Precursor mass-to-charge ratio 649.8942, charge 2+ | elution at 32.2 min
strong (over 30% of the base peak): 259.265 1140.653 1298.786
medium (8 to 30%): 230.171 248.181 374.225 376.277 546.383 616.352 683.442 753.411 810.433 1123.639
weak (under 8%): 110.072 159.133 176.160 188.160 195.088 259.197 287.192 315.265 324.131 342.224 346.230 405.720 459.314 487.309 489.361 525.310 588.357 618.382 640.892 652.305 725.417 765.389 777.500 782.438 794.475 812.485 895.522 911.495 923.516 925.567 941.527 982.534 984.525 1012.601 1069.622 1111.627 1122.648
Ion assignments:
| m/z | ion |
|---|---|
| 376.277 | y1 |
| 489.361 | y2 |
| 546.383 | y3 |
| 683.442 | y4 |
| 342.224 | y4 2+ |
| 812.485 | y5 |
| 925.567 | y6 |
| 1012.601 | y7 |
| 287.192 | b1 |
| 374.225 | b2 |
| 487.309 | b3 |
| 616.352 | b4 |
| 753.411 | b5 |
| 810.433 | b6 |
| 405.720 | b6 2+ |
| 923.516 | b7 |
| 794.475 | y5-H2O |
| 259.197 | a1 |
| 346.230 | a2 |
| 459.314 | a3 |
| 588.357 | a4 |
| 725.417 | a5 |
| 782.438 | a6 |
| 895.522 | a7 |
| 640.892 | precursor-H2O 2+ |
| 1298.786 | precursor |
| 324.131 | int. EHG |
| 110.072 | imm. H |
| 230.171 | tag ion |
Hits:
#1 (+229.16)-GSIEHGLK(+229.16) - 99%
Modifications: a TMT 6/10/11-plex tag on the N-terminus and a TMT 6/10/11-plex tag on K8 | Cleavages seen: 7 of 7 | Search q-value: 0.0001 | Source protein: Small ribosomal subunit protein uS11 (rpsK, P04969) | Residues: 75-82 | Organism: Bacillus subtilis | Order taken from the database: none

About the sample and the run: The biological material was derived from Bacillus subtilis PY79. Sample conditions: strain: PY79; material: mature spores; extract: high pH reversed-phase peptide fraction; fraction: 6. Protease: trypsin. The instrument in this experiment was Orbitrap Fusion.